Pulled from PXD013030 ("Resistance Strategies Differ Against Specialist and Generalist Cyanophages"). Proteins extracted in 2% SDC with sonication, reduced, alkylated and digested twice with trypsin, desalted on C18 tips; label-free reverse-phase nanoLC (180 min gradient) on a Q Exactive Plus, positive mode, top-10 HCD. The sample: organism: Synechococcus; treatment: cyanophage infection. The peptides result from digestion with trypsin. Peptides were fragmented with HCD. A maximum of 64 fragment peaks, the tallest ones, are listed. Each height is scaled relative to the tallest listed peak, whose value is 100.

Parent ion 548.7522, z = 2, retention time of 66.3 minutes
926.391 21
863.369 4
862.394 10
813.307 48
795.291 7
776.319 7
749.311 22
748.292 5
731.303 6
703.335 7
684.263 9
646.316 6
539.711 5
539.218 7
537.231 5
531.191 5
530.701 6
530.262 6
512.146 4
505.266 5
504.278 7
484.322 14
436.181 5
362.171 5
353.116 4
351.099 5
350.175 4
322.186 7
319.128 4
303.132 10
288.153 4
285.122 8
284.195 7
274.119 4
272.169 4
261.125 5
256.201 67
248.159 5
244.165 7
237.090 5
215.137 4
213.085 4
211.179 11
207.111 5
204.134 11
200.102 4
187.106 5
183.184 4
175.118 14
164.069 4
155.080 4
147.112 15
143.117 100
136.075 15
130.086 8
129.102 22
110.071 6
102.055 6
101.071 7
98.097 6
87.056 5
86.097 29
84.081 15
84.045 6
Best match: (+57.02)-LLEM(+15.99)TC(+57.02)EK (likely)
What each peak is:
147.112: y1
436.181: y3
537.231: y4
684.263: y5
813.307: y6
926.391: y7
284.195: b2
129.102: y1-H2O
130.086: y1-NH3
749.311: y6-CH4SO
795.291: y6-H2O
862.394: y7-CH4SO
143.117: a1
256.201: a2
84.045: imm E-H2O
84.081: imm K-NH3
86.097: imm L/I
102.055: imm E